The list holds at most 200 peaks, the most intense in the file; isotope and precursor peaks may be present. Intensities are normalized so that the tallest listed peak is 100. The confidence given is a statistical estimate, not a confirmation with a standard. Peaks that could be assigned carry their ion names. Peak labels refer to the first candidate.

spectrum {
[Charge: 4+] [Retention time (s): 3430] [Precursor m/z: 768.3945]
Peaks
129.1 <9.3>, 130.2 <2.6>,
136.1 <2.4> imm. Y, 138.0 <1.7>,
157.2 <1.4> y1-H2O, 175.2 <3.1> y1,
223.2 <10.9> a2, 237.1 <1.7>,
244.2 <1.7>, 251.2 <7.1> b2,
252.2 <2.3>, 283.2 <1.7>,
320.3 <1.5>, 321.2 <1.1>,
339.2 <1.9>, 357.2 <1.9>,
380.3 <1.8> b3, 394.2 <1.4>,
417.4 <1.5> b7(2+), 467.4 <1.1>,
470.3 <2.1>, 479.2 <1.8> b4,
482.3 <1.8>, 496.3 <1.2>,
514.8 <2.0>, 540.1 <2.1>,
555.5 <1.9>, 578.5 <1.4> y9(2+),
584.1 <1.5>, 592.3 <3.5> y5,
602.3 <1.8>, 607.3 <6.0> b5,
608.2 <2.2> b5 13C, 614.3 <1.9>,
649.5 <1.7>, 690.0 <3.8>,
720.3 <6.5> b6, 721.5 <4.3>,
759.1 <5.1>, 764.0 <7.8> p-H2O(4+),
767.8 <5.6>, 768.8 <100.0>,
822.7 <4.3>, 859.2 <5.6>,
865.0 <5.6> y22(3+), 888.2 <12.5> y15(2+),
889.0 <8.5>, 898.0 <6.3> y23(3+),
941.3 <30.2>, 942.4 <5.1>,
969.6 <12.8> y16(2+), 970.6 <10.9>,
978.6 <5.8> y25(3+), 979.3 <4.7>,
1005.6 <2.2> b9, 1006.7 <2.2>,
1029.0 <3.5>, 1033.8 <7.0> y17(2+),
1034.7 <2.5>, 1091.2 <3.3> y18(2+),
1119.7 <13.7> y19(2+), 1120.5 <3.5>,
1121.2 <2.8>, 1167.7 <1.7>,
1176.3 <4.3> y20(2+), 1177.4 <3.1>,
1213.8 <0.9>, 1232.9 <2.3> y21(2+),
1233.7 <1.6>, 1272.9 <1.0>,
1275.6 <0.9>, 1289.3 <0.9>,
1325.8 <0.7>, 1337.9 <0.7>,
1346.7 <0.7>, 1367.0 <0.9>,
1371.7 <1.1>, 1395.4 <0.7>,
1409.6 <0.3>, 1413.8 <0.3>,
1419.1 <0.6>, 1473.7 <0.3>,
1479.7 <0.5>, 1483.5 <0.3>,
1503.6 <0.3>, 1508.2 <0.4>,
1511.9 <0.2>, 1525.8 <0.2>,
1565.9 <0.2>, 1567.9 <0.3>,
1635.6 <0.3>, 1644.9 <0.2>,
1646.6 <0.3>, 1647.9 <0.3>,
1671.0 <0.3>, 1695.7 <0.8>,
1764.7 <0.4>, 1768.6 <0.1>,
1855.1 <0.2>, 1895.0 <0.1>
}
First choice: HIEVQILGDKYGNVVHLYERDCSVQR
Estimated confidence: 99%
Also possible: none
Chemical formula: C134H212N40O41S
Monoisotopic mass: 3069.5454 Da
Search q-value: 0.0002
Protein: Pyruvate carboxylase (pc.L, A0A974D4L2)
Position in protein: 244-269
Species: Xenopus laevis
Stretches of unproven order: G12-L17, Y18-D21, C22-Q25

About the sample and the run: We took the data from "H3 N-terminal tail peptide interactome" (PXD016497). Biological source: Xenopus laevis. Recorded for this sample: material: egg extract; extract: biotinylated H3.3 N-terminal tail peptide pull-down, streptavidin beads. The proteins had been digested by trypsin. Spectra were acquired by HCD fragmentation; the instrument was Orbitrap Fusion. Fragments were measured at unit resolution, so match them within 0.5 m/z.